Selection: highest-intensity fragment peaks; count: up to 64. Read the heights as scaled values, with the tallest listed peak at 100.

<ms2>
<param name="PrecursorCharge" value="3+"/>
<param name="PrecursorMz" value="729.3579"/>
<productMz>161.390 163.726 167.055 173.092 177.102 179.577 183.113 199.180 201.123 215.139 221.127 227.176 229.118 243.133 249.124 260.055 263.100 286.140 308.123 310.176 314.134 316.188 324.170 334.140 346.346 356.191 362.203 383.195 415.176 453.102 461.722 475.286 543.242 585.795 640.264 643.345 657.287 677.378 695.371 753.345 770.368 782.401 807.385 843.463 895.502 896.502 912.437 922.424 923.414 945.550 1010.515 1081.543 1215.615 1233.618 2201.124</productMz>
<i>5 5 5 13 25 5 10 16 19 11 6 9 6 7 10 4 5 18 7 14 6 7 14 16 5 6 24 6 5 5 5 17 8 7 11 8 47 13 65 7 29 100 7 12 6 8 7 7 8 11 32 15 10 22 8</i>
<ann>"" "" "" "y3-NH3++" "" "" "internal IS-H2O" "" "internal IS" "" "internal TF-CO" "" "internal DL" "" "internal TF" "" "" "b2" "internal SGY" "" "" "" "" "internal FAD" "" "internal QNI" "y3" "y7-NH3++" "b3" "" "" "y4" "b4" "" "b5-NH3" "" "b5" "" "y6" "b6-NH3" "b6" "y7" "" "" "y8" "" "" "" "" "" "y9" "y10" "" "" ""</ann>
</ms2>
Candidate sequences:
#1 (cam)-LDEQNISTFADLSGYINTK, 35%
#2 LD(cam)EQNISTFADLSGYINTK, 30%
#3 LDE(cam)QNISTFADLSGYINTK, 10%
Observed mass: 2185.052 Da

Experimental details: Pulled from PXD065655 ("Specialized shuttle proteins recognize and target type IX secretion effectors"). The sample comes from Flavobacterium johnsoniae. The sample was digested using trypsin. Measurements were performed with Q Exactive Plus as the instrument. The software merged each recognised isotope cluster into one peak at charge 1.